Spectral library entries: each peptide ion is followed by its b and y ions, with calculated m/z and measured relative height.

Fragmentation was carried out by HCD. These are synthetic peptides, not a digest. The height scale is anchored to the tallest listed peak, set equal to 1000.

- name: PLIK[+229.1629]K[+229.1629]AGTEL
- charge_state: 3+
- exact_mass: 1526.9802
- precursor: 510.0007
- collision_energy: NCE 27
Ion m/z|Abundance|Annotation
132.1019|124|y1+
211.1441|381|b2+
261.1445|93|y2+
324.2282|82|b3+
341.2467|495|b4++
362.1922|82|y3+
419.2137|62|y4+
490.2508|113|y5+
519.8756|969|b5++
555.3942|690|b6++
583.9049|422|b7++
602.8869|505|y7++
634.4288|443|b8++
659.4290|1000|y8++
681.4861|62|b4+
698.9500|340|b9++
715.9709|351|y9++
847.5087|165|y6+

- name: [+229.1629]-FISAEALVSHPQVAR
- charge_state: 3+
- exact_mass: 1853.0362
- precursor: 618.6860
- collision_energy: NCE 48
Ion m/z|Abundance|Annotation
175.1190|350|y1+
246.1561|100|y2+
285.6715|40|y5++
345.2245|100|y3+
377.2386|620|b1+
473.2831|100|y4+
490.3227|420|b2+
570.3358|940|y5+
577.3547|530|b3+
648.3918|520|b4+
707.3947|80|y6+
777.4344|1000|b5+
794.4268|210|y7+
848.4716|510|b6+
893.4952|80|y8+
961.5556|90|b7+
1006.5792|20|y9+
1060.6240|10|b8+
1077.6163|10|y10+

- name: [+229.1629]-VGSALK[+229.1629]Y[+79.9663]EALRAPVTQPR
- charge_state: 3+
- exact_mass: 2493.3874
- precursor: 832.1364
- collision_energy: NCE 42
Ion m/z|Abundance|Annotation
175.1190|560|y1+
272.1717|1000|y2+
329.2386|840|b1+
386.2601|340|b2+
400.2303|210|y3+
462.7723|150|y8++
473.2921|330|b3+
501.2780|230|y4+
507.8392|220|b6++
519.3143|120|y9++
544.3292|430|b4+
554.8329|430|y10++
600.3464|70|y5+
619.3542|60|y11++
657.4133|200|b5+
693.8754|150|b8++
697.3992|830|y6+
729.3939|150|b9++
768.4363|840|y7+
785.9360|90|b10++
863.9865|100|b11++
997.5657|120|b14++
1083.5853|120|y17++
1108.6586|170|y10+
1112.1188|280|b16++
1160.6451|110|b17++